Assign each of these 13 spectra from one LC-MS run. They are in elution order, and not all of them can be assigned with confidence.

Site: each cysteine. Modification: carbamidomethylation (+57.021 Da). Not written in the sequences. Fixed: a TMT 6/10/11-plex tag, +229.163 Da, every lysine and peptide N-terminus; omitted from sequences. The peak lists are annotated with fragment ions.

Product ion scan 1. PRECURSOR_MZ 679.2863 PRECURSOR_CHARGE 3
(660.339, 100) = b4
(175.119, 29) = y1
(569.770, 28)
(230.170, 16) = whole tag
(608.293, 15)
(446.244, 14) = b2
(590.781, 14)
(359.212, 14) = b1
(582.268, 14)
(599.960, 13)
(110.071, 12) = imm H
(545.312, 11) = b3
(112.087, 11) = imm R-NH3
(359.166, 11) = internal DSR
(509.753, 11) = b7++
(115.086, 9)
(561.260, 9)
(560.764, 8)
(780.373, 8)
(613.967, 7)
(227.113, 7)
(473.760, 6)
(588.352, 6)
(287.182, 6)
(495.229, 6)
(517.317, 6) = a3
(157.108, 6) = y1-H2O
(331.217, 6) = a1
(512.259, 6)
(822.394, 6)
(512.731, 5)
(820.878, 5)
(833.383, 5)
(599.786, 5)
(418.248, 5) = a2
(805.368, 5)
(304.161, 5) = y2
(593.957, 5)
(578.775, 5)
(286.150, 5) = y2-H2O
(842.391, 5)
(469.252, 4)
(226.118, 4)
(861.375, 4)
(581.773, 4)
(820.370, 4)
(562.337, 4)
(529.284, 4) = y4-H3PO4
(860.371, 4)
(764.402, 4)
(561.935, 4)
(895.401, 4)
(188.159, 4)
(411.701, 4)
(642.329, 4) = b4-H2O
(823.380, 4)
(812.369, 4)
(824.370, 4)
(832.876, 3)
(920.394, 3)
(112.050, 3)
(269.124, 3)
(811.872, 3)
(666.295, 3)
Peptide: ESVDSRDS(ph)SHS(ph)RER - 45%; ESVDSRDSS(ph)HS(ph)RER - 30%; ESVDSRDS(ph)S(ph)HSRER - 10%; ESVDS(ph)RDSSHS(ph)RER - 10%
The peaks do not settle the modification site.
Protein match: Thyroid hormone receptor-associated protein 3 (THRAP3, Q9Y2W1)
Taxon: Homo sapiens

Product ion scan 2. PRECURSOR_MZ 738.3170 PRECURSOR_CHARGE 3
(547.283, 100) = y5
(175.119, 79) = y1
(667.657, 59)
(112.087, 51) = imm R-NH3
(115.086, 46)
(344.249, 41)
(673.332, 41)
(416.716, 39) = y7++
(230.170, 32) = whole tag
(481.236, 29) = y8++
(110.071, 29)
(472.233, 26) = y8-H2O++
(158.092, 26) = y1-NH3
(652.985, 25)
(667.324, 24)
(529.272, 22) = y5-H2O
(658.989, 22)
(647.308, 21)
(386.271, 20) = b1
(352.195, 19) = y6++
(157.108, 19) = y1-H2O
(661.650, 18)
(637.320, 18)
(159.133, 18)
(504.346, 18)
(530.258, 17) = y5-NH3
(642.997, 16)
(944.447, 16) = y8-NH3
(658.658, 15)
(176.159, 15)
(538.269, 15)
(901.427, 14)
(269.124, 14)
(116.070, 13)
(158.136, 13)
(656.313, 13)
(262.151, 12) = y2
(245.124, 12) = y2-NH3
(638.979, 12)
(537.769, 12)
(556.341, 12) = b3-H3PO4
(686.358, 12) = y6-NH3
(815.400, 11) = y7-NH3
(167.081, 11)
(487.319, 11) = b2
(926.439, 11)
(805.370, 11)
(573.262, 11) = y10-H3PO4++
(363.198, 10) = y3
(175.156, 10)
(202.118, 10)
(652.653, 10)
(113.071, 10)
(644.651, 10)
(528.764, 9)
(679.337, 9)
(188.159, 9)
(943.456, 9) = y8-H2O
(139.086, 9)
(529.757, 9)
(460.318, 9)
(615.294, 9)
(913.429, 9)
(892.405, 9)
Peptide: RTS(ph)RCS(ph)DEERPSTSR - 95%
Precursor mass error: -0.2 ppm
Cleavages seen: 9 of 14
Protein match: F-box only protein 38 (FBXO38, Q6PIJ6)
Taxon: Homo sapiens

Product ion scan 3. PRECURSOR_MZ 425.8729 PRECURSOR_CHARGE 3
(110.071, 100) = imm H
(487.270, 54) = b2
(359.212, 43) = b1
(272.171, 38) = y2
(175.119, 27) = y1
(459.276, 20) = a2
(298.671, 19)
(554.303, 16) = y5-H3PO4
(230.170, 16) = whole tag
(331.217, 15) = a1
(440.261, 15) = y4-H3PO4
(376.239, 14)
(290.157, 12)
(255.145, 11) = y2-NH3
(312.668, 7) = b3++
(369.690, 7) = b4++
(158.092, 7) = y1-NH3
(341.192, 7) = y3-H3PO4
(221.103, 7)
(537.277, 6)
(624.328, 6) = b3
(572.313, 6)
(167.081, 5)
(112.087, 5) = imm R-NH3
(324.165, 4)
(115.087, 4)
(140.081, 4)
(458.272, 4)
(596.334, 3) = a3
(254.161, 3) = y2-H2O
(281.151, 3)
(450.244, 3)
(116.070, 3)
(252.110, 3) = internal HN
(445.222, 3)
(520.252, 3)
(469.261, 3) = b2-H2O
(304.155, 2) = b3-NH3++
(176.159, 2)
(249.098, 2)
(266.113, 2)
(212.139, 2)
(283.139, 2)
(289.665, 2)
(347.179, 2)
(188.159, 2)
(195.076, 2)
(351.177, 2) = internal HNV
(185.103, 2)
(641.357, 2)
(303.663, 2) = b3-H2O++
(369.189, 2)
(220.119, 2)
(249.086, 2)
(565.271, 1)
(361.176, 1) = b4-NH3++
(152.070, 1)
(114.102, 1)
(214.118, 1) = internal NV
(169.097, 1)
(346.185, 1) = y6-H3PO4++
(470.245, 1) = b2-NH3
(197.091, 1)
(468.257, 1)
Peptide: EQHNVS(ph)PR - 99%
Precursor mass error: -0.2 ppm
Cleavages seen: 6 of 7
Protein match: Sulfate transporter (SLC26A2, P50443)
Taxon: Homo sapiens

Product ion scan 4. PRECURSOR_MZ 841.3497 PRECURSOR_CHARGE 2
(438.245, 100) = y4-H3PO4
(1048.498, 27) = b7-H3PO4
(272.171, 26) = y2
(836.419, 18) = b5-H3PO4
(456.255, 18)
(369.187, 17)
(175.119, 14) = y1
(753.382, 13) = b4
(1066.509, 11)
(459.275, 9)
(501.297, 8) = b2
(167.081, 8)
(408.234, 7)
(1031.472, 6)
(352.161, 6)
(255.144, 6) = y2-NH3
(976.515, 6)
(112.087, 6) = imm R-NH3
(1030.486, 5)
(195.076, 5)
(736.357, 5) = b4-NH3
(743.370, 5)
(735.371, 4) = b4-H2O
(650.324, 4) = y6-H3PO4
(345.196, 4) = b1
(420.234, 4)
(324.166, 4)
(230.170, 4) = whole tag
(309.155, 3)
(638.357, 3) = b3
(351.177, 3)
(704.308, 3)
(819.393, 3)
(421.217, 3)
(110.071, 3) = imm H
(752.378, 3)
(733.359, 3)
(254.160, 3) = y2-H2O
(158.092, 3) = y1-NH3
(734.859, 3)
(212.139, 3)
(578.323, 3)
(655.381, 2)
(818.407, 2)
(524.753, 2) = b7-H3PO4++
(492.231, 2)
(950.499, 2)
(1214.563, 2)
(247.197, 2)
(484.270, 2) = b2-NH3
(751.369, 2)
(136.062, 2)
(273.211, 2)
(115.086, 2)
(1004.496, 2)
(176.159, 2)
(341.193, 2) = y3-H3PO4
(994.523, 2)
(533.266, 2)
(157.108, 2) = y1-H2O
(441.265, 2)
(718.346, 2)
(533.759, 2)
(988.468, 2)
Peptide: DRHDT(ph)PDPS(ph)PR - 99%
Precursor mass error: -0.8 ppm
Cleavages seen: 6 of 10
Protein match: BUD13 homolog (BUD13, Q9BRD0)
Taxon: Homo sapiens

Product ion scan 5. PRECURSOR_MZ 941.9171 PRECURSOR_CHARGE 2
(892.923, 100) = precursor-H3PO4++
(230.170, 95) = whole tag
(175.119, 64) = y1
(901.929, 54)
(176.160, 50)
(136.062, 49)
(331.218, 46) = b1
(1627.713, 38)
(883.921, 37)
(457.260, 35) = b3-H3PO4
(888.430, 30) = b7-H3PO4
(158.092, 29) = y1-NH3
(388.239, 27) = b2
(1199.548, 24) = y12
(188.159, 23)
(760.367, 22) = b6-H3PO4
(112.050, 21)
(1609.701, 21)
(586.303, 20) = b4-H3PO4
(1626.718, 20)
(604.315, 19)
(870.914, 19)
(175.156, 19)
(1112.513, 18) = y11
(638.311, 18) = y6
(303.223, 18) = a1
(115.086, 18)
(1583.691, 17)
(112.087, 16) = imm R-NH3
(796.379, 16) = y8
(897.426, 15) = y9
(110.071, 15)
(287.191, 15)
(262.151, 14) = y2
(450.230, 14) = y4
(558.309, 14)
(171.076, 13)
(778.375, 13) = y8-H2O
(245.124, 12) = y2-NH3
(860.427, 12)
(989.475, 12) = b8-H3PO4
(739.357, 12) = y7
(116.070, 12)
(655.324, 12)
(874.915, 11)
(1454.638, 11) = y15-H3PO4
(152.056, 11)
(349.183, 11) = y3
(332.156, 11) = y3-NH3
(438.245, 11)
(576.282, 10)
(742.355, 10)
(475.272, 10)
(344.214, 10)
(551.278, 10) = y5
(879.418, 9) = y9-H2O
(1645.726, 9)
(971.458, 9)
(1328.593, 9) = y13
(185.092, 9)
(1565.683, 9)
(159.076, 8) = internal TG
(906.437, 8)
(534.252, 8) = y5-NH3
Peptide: TGS(ph)ESSQTGTSTTSSR - 55%; TGSES(ph)SQTGTSTTSSR - 25%; TGSESSQT(ph)GTSTTSSR - 15%
The peaks do not settle the modification site.
Protein match: Eukaryotic translation initiation factor 4B (EIF4B, P23588)
Taxon: Homo sapiens

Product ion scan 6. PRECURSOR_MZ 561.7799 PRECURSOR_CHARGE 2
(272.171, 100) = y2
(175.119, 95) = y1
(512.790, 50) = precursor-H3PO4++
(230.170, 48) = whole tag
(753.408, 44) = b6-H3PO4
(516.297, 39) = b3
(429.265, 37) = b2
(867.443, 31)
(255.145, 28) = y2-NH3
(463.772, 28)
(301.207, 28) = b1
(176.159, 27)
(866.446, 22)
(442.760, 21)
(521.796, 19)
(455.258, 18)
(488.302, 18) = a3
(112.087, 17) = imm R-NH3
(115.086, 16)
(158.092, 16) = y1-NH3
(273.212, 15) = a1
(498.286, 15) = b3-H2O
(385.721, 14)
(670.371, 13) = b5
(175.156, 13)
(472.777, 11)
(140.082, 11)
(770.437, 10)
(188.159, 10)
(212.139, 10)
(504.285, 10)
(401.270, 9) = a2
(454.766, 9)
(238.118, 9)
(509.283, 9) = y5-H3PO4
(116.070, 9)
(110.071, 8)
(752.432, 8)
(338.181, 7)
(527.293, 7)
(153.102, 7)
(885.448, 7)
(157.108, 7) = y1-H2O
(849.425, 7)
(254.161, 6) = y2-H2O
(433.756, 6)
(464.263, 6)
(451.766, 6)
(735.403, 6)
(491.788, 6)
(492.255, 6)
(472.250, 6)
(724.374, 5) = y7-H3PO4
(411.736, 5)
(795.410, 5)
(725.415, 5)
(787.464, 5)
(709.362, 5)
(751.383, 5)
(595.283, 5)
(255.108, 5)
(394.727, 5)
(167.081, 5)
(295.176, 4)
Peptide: AQSPGT(ph)PR - 90%; AQS(ph)PGTPR - 10%
The peaks do not settle the modification site.
Precursor mass error: +1.7 ppm
Cleavages seen: 6 of 7
Protein match: KN motif and ankyrin repeat domain-containing protein 1 (KANK1, Q14678)
Taxon: Homo sapiens

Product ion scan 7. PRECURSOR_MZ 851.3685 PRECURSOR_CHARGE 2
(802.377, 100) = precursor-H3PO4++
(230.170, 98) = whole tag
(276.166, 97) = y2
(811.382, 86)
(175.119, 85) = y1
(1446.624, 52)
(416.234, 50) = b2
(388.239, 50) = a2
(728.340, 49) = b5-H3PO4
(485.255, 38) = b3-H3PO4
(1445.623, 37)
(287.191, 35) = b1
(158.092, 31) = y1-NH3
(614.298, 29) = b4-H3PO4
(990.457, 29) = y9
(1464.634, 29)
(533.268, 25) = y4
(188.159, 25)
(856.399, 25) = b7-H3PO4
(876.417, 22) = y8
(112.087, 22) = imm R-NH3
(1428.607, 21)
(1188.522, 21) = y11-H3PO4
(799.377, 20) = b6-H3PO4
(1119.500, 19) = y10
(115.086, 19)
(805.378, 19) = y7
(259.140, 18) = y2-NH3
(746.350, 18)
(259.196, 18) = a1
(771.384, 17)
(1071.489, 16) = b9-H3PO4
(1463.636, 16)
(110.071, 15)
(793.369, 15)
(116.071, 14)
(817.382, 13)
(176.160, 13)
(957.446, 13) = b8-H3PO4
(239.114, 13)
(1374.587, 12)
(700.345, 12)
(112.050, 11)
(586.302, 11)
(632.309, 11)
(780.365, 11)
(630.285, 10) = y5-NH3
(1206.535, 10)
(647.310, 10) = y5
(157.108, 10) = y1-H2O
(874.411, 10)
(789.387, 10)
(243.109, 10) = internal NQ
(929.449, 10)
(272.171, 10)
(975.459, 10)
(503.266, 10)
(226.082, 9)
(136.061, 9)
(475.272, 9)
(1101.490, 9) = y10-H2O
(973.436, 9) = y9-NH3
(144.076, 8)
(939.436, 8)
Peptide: GES(ph)ENAGTNQETR - 99%
Precursor mass error: +1.1 ppm
Cleavages seen: 10 of 12
Protein match: Serine/arginine-rich splicing factor 4 (SRSF4, Q08170)
Taxon: Homo sapiens

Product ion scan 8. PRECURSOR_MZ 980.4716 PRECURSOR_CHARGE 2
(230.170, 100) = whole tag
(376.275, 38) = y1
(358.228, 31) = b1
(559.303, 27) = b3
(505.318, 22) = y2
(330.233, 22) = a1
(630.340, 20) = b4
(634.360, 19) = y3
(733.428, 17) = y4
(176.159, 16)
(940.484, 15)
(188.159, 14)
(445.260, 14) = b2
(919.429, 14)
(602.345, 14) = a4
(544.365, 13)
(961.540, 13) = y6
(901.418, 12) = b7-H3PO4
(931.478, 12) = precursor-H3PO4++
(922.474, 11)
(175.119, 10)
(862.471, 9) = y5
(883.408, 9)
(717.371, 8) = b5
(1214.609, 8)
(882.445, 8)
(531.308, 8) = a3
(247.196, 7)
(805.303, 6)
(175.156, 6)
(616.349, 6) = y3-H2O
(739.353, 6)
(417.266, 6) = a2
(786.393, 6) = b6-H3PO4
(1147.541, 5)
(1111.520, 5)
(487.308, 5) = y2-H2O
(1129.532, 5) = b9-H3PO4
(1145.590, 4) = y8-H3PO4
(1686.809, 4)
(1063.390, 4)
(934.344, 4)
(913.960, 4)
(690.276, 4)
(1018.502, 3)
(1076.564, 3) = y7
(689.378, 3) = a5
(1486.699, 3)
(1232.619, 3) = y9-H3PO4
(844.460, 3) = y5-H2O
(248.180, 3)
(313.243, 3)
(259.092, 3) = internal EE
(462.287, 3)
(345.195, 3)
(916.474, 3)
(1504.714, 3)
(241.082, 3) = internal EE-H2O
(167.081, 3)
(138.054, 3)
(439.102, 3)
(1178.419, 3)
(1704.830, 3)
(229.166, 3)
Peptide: QSNASS(ph)DVEVEEK - 98%
Precursor mass error: +2.4 ppm
Cleavages seen: 12 of 12
Protein match: PC4 and SFRS1-interacting protein (PSIP1, O75475)
Taxon: Homo sapiens

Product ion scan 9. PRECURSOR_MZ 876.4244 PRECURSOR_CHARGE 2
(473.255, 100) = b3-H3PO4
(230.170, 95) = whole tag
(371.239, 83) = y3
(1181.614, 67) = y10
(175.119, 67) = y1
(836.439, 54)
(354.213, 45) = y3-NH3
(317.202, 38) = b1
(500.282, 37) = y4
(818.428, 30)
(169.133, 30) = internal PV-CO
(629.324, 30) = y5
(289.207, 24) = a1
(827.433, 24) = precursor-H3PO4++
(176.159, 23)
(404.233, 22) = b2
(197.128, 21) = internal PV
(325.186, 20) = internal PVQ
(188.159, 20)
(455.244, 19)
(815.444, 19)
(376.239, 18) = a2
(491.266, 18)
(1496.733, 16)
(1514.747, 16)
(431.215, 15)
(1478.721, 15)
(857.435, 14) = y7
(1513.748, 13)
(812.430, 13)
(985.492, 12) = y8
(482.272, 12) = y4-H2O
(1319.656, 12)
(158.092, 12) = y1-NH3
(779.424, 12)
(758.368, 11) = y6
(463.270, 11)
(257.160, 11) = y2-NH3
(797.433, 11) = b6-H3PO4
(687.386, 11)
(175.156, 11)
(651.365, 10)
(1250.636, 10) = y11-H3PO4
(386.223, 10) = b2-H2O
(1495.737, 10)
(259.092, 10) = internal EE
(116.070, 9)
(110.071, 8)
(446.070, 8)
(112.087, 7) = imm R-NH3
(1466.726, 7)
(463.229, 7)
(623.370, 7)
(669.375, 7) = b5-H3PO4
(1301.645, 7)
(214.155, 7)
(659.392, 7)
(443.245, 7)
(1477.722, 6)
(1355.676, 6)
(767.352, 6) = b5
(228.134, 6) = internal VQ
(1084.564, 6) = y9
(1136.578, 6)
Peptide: SSS(ph)PVQVEEEPVR - 99%
Precursor mass error: +0.1 ppm
Cleavages seen: 11 of 12
Protein match: Phosphatase and actin regulator 4 (PHACTR4, Q8IZ21)
Taxon: Homo sapiens

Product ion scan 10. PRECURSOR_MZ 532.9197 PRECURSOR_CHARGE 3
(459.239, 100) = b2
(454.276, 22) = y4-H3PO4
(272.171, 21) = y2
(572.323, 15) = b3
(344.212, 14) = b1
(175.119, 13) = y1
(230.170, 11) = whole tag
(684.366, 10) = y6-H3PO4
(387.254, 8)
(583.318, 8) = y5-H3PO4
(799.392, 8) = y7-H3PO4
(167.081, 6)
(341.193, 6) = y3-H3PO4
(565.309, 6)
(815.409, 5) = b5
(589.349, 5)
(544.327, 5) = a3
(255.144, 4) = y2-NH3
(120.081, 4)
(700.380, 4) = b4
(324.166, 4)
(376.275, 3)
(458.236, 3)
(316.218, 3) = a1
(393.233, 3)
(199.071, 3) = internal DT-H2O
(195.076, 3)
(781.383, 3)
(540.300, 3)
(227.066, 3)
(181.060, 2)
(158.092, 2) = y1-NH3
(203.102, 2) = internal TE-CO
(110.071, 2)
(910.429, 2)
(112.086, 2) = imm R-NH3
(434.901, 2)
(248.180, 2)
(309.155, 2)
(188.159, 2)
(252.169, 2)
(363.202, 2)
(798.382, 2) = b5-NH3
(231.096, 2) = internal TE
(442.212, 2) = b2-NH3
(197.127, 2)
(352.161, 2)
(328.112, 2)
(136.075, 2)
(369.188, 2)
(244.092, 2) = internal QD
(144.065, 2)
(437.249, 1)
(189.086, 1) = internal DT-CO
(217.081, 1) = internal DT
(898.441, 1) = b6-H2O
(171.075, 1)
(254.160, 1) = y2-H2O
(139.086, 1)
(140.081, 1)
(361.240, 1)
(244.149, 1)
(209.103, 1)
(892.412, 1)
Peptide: NDLQDTEIS(ph)PR - 99%
Precursor mass error: -1.4 ppm
Cleavages seen: 7 of 10
Protein match: E3 ubiquitin-protein ligase RAD18 (RAD18, Q9NS91)
Taxon: Homo sapiens

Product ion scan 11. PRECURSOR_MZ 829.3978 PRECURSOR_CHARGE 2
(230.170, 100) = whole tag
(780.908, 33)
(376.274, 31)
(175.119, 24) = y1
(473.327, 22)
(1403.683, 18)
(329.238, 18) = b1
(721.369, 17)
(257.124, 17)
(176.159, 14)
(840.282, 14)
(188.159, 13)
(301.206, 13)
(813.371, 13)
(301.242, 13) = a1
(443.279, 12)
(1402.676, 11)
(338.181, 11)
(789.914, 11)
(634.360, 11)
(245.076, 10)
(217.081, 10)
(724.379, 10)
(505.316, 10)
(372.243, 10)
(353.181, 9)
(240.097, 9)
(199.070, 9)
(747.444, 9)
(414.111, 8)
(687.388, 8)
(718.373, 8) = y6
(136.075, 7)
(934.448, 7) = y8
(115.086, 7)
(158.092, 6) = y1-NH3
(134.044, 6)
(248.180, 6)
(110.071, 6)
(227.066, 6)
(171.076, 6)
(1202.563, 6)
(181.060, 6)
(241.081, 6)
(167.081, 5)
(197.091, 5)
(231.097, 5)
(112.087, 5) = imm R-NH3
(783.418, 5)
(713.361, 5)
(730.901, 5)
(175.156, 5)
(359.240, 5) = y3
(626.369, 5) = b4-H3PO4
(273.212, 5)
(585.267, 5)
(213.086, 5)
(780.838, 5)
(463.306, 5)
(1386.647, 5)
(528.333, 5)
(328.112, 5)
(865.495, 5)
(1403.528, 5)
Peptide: VVT(ph)DTDETELAR - 90%
Precursor mass error: -0.0 ppm
Cleavages seen: 5 of 11
Protein match: Eukaryotic translation initiation factor 2 subunit 1 (EIF2S1, P05198)
Taxon: Homo sapiens

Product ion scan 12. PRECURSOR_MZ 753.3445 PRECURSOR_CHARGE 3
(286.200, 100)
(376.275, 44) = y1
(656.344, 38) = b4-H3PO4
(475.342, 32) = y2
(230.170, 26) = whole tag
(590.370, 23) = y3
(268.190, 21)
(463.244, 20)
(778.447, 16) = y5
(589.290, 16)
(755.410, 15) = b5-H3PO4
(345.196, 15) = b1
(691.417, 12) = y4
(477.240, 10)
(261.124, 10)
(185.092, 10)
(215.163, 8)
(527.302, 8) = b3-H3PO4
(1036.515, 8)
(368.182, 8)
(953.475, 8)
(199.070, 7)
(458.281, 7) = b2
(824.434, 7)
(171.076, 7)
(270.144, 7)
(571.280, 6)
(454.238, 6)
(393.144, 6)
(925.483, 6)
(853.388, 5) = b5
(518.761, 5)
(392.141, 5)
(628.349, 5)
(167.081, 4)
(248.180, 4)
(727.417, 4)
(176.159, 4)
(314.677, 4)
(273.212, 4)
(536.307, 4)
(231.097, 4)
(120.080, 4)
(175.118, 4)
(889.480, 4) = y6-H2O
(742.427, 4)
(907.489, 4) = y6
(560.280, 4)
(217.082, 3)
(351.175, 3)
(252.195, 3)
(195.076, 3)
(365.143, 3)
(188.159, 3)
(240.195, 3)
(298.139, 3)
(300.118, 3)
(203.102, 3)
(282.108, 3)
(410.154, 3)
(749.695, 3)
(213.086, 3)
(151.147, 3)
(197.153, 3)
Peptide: DLS(ph)EVSET(ph)TESTDVK - 40%; DLS(ph)EVS(ph)ETTESTDVK - 30%; DLS(ph)EVSETT(ph)ESTDVK - 25%
The peaks do not settle the modification site.
Protein match: N-alpha-acetyltransferase 10 (NAA10, P41227)
Taxon: Homo sapiens

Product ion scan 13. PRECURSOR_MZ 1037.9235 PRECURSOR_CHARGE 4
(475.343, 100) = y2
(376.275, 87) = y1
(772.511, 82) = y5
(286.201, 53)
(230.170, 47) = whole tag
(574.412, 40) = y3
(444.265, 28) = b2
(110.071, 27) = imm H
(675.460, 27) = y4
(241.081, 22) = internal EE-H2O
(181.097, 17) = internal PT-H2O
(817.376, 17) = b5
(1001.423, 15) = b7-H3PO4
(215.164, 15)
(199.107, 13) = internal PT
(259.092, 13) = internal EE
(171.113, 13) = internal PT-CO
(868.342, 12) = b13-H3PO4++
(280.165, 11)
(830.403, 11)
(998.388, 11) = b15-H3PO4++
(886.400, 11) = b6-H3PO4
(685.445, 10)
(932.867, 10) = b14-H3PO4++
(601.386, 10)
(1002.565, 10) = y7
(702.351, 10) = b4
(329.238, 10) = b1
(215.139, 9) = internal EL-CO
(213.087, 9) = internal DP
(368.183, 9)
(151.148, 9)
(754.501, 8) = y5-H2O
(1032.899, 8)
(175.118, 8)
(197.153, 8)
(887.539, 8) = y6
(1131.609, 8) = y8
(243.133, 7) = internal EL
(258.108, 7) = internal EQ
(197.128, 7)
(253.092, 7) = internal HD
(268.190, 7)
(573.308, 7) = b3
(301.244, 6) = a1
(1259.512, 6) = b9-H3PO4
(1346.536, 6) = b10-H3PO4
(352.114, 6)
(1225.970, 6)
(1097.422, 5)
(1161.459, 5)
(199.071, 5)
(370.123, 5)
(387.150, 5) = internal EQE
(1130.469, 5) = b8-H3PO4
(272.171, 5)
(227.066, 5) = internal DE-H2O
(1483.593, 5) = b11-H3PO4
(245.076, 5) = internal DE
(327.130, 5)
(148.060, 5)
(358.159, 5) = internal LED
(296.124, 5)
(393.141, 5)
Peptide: VDEEDS(ph)DEESHHDEMS(ph)EQEEELEDDPTVVK - 98%
Precursor mass error: +2.5 ppm
Cleavages seen: 13 of 29
Protein match: Mitochondrial transcription rescue factor 1 (MTRES1, Q9P0P8)
Taxon: Homo sapiens

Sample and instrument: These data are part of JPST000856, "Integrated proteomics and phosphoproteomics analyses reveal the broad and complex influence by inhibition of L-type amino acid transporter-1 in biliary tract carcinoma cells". Sample origin: Homo sapiens. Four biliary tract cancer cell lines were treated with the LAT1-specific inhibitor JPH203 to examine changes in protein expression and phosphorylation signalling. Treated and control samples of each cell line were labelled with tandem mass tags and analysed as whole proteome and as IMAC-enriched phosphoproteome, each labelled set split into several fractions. The sample: strain: KKU-100; material: biliary tract cancer cells; extract: IMAC phosphopeptide enrichment. Enzyme used for proteolysis: trypsin. MS instrument: Q Exactive.